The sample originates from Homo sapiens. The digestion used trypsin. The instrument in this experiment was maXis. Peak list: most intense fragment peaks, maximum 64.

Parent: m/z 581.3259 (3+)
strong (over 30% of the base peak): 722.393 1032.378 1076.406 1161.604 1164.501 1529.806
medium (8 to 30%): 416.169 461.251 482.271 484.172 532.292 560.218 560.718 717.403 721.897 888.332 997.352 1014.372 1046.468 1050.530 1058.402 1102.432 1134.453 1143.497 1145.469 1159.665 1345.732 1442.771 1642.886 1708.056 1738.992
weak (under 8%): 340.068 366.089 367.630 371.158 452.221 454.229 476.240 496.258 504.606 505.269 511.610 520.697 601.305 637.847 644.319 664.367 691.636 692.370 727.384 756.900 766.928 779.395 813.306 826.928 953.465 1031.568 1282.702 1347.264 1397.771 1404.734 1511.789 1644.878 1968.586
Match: VLSPADKTNVK[+57.0215]AAWGK
P(correct): 90%
Elemental formula: C78H128N22O23; Calculated mass: 1740.9523 Da; Precursor error: +2.1 ppm; Bonds covered: 10 of 15; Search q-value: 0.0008; Protein: Hemoglobin subunit alpha (HBA1, P69905); Protein's organism: Homo sapiens; Stretches of unproven order: T8-V10, A13-K16
Identified fragments: y4 461.251, y5 532.292, y6 717.403, y9 1031.568, y10 1159.665, y11++ 637.847, y12 1345.732, y13 1442.771, y13++ 721.897, y14 1529.806, y15 1642.886, y12-H2O++ 664.367, y14-H2O 1511.789, y14-NH3++ 756.900, internal SPAD 371.158